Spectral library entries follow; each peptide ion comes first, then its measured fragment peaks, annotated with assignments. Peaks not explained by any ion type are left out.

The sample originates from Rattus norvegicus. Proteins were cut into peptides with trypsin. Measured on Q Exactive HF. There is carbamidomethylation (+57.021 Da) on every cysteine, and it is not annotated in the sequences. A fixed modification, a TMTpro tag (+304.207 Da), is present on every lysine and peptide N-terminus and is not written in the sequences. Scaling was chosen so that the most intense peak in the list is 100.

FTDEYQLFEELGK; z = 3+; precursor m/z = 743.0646
120.081 25 immonium F
136.076 50 immonium Y
233.165 4 int. LF-CO
241.082 2 int. EE-H2O
245.077 1 int. DE
249.123 4 int. FE-CO
259.093 5 int. EE
261.160 4 int. LF
277.118 11 int. FE
292.129 9 int. YQ
305.214 6 intact tag
406.161 4 int. FEE
451.320 14 y1
452.283 7 b1
508.341 64 y2
553.328 7 b2
561.332 2 y7-H2O 2+
621.425 20 y3
668.358 21 b3
732.463 3 y4-H2O
750.469 11 y4
769.405 6 a4
779.391 3 b4-H2O
797.400 100 b4
879.511 8 y5
932.467 2 a5
960.463 12 b5
1026.580 5 y6
1088.522 3 b6
1184.582 2 b7-NH3
How sure: almost certain

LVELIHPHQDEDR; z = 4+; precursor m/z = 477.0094
110.071 55 immonium H
158.092 2 y1-NH3
175.119 14 y1
207.124 4 int. HP-CO
215.139 5 int. EL-CO
223.155 4 int. IH-CO
229.118 2 int. VE
235.119 19 int. HP
243.134 3 int. EL
251.150 7 int. IH
290.146 8 y2
305.214 18 intact tag
364.234 6 int. LIH
390.303 16 a1
418.298 66 b1
419.188 9 y3
489.372 2 a2
493.277 2 int. ELIH
517.366 25 b2
534.215 7 y4
618.414 2 a3
644.263 4 y5-H2O
645.247 5 y5-NH3
646.409 26 b3
662.274 15 y5
722.273 4 int. PHQDED
759.493 10 b4
799.333 32 y6
872.576 5 b5
878.374 2 y7-H2O
879.359 7 y7-NH3
896.385 100 y7
1015.432 17 y8-H2O
1033.443 17 y8
1146.528 3 y9
1259.610 3 y10
1370.643 6 y11-H2O
1388.654 4 y11
How sure: almost certain

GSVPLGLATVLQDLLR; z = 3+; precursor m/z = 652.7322
143.118 5 int. LG-CO
155.081 2 int. AT-H2O
171.113 4 int. LG
173.092 3 int. AT
173.128 5 int. TV-CO
175.119 12 y1
183.149 7 int. PL-CO
201.123 3 int. TV
211.144 4 int. PL
242.150 3 int. LQ
268.166 17 int. PLG
271.177 2 y2-NH3
288.203 4 y2
305.214 3 intact tag
357.177 5 int. LQD
362.236 3 b1
401.287 14 y3
431.257 2 b2-H2O
449.268 16 b2
516.314 9 y4
520.341 11 a3
530.327 7 b3-H2O
548.337 89 b3
627.345 3 y5-NH3
644.373 22 y5
645.389 16 b4
730.479 5 a5
757.460 67 y6
758.474 5 b5
787.500 3 a6
815.494 100 b6
856.524 24 y7
900.583 4 a7
928.578 15 b7
939.554 2 y8-H2O
957.572 42 y8
999.616 5 b8
1010.599 9 y9-H2O
1028.609 31 y9
1082.654 8 b9-H2O
1141.693 3 y10
1180.704 7 y11-H2O
1198.714 15 y11
1293.789 2 y12-H2O
1311.801 3 y12
How sure: almost certain